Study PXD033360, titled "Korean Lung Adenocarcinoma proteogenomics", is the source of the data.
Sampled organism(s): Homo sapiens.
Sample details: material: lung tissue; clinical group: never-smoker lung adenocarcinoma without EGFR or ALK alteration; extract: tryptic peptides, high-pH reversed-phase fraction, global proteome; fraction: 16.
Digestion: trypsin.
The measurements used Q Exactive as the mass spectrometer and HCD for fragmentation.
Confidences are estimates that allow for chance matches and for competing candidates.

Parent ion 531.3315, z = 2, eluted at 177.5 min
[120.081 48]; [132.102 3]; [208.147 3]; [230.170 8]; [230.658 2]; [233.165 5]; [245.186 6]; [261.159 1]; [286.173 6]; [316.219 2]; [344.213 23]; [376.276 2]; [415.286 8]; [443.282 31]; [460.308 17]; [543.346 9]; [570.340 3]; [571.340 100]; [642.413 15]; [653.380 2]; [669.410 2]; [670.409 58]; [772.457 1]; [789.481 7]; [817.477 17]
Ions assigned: 132.102 (y1 +I) | 245.186 (y2 +L) | 344.213 (b1 +[TMT6plex]-N) | 443.282 (b2 +V) | 571.340 (b3 +Q) | 670.409 (b4 +V) | 817.477 (b5 +F) | 653.380 (b4-NH3) | 316.219 (a1) | 415.286 (a2) | 543.346 (a3) | 642.413 (a4) | 789.481 (a5) | 233.165 (int FL-CO) | 261.159 (int FL) | 120.081 (imm F) | 230.170 (whole tag)
Best hit: [TMT6plex]-NVQVFLI
Confidence: 0.99
Mods: a TMT 6/10/11-plex tag on the N-terminus
Chemical formula: C48[13C]4H85N10[15N]O12
Calculated monoisotopic mass: 1060.6484 Da
Bond coverage: 6 of 6
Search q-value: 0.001
Precursor neutral mass: 1060.648 Da
Peptide ends: one end was not made by the enzyme